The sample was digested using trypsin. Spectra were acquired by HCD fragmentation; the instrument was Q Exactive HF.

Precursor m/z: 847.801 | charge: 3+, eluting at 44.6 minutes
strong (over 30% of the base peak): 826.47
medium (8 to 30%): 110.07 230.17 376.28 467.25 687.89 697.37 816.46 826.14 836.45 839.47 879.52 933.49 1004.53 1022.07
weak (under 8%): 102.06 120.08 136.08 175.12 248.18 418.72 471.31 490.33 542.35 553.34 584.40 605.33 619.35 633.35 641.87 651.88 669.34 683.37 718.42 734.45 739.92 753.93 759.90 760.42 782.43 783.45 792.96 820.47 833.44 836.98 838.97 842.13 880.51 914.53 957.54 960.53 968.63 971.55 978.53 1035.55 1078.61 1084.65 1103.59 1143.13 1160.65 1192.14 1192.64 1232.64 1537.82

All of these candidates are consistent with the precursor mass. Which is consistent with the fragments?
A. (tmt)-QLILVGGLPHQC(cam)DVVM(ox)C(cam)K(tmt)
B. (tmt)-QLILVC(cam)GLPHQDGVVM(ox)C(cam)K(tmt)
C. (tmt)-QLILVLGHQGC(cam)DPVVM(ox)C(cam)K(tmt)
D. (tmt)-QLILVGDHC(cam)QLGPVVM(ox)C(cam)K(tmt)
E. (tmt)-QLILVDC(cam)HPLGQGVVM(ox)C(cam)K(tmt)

(tmt)-QLILVGDHC(cam)QLGPVVM(ox)C(cam)K(tmt), listed as D. Ion matches (b and y): 4 for A, 4 for B, 6 for C, 11 for D and 4 for E.

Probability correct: 0.99
Fragment ions: y1 376.28, y6 978.53, y7 1035.55, b2 471.31, b3 584.40, b8 2+ 553.34, b9 2+ 633.35, b10 2+ 697.37, b11 2+ 753.93, b12 2+ 782.43, b14 2+ 880.51, y6-CH4SO 914.53, y7-CH4SO 971.55, parent-CH4SO 3+ 826.47, parent-NH3 3+ 842.13, Imm-H 110.07, cleaved tag 230.17